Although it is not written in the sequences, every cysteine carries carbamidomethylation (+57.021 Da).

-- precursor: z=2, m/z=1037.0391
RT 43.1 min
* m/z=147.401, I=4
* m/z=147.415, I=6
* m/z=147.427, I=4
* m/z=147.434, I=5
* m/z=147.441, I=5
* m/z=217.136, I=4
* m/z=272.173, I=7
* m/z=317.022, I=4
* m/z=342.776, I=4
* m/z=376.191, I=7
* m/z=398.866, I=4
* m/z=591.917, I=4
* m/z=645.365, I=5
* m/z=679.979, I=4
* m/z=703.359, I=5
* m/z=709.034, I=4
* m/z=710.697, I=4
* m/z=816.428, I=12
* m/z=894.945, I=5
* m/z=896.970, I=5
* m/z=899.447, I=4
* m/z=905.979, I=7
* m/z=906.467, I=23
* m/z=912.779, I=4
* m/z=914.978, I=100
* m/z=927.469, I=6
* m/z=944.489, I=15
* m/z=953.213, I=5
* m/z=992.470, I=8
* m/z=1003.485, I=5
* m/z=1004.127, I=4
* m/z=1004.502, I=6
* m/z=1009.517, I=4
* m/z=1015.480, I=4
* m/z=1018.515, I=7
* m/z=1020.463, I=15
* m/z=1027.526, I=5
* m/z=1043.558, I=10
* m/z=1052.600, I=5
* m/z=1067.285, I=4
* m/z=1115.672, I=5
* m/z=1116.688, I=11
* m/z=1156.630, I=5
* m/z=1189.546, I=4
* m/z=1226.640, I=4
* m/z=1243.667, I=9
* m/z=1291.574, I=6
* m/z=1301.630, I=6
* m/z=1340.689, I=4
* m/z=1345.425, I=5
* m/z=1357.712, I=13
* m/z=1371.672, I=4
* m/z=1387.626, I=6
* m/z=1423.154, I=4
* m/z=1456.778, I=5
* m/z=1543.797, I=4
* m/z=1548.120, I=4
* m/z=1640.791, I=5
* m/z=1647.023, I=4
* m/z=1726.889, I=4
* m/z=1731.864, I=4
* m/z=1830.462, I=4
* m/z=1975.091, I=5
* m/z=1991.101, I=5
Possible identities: {"MLPSTSVNSLVQGNGVLNSR": "99%"}
Mods: none; Calculated mass: 2072.0684 Da; Bond coverage: 12 of 19; Neutral mass: 2072.064 Da
Peaks accounted for:
914.978,y18++
906.467,y18-NH3++
944.489,y9
1357.712,y13
816.428,y8
1043.558,y10
1243.667,y12
905.979,y18-H2O++
376.191,y3
927.469,y9-NH3
1456.778,y14
645.365,y6
1156.630,y11
1543.797,y15
1731.864,y17
1340.689,y13-NH3
1226.640,y12-NH3
217.136,a2

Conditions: Sample details: run type: standard. The method of fragmentation was HCD. No biological sample was used; the peptides were synthesised.